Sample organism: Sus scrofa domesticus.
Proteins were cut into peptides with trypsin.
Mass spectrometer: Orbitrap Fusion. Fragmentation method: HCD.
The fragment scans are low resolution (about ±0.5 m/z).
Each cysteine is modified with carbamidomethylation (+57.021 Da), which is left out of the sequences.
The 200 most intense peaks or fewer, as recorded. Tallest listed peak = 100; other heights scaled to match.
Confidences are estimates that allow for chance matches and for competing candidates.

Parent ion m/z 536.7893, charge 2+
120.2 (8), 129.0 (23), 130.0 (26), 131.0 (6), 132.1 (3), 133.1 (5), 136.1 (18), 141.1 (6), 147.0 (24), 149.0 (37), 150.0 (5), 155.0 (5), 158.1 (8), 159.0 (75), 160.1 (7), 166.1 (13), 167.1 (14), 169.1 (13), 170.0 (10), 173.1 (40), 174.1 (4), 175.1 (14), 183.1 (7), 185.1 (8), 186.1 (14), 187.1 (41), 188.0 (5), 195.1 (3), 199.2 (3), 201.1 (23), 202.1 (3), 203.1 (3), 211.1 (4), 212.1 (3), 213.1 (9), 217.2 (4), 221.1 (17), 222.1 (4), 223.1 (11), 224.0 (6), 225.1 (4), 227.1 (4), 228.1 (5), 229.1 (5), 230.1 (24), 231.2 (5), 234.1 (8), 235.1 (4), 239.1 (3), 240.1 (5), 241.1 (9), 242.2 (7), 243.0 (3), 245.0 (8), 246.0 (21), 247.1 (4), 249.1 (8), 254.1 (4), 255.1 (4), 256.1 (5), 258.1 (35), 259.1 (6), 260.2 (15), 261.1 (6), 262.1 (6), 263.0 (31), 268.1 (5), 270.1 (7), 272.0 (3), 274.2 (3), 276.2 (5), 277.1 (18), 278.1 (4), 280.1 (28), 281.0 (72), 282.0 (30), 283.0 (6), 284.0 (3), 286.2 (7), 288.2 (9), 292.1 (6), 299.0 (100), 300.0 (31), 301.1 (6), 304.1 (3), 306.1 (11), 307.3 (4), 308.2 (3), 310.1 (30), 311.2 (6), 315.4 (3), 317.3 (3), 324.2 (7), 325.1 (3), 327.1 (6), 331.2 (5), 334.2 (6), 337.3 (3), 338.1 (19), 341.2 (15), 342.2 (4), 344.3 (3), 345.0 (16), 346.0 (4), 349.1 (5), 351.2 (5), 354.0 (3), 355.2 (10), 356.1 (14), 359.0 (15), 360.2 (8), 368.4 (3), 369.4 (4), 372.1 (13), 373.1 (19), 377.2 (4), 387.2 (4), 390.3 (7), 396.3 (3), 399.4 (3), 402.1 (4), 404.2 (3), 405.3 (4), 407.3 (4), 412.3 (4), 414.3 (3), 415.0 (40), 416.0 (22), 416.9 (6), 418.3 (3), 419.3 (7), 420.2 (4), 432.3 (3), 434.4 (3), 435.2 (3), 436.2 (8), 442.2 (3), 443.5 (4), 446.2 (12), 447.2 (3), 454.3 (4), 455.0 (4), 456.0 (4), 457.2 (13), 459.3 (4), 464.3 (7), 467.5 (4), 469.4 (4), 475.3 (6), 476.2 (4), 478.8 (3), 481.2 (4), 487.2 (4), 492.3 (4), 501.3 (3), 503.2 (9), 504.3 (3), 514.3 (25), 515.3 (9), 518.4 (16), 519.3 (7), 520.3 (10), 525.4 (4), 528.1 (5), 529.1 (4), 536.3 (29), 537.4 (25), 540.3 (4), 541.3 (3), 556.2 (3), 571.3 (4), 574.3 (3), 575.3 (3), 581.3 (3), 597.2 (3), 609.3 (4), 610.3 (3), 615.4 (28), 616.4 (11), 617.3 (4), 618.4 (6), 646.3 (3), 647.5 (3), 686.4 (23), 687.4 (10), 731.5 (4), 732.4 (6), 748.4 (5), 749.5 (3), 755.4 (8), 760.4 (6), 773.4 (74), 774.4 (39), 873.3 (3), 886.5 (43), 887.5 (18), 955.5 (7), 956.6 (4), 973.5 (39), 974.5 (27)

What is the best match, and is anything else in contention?
#1 VSLSATGFYK	very high, 99%

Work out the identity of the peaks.
159.0 a2, 773.4 y7, 886.5 y8, 187.1 b2, 973.5 y9, 774.4 y7 iso1, 310.1 y2, 615.4 y5, 974.5 y9 iso1, 130.0 y1-NH3, 514.3 y4, 147.0 y1, 129.0 y1-H2O, 686.4 y6, 136.1 Imm-Y, 887.5 y8 iso1, 457.2 y3, 169.1 b2-H2O, 687.4 y6 iso1, 515.3 y4 iso1

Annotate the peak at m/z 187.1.
The ion at m/z 187.1 is b2, corresponding to the first 2 residues (VS), charge 1+.

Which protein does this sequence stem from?
Xanthine dehydrogenase/oxidase (XDH, F1S3Y7), residues 1129 to 1138 (shared; other genes: 13).

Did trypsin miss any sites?
None present.